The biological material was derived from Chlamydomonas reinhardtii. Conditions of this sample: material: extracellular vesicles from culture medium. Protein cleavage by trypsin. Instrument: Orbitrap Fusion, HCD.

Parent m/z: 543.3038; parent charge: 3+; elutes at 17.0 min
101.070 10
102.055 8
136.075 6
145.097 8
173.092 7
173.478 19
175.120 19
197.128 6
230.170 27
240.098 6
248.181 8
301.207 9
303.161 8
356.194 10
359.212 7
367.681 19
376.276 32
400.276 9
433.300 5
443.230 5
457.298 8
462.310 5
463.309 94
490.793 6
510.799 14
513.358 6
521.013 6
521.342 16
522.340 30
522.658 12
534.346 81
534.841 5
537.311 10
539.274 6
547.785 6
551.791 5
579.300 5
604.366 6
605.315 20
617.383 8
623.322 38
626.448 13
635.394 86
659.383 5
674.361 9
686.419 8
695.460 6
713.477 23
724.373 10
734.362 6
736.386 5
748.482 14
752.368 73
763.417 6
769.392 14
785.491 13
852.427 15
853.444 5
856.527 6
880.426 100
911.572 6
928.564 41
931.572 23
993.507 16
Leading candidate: [TMT6plex]-EYTEQLTASK[TMT6plex] (prob. 0.99)
Calculated mass: 1626.8870 Da
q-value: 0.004
From protein: Clathrin heavy chain (CHLRE_02g101400v5, A0A2K3E2B8)
Organism: Chlamydomonas reinhardtii
Neutral mass: 1626.890 Da
Order not fixed by the main ion series: Y2-T3
Identified fragments:
376.276 y1
463.309 y2
534.346 y3
635.394 y4
748.482 y5
359.212 b1
623.322 b3
752.368 b4
880.426 b5
993.507 b6
617.383 y4-H2O
605.315 b3-H2O
734.362 b4-H2O
724.373 a4
852.427 a5
145.097 int. TA-CO
173.092 int. TA
101.070 Q immonium
102.055 E immonium
136.075 Y immonium
230.170 tag ion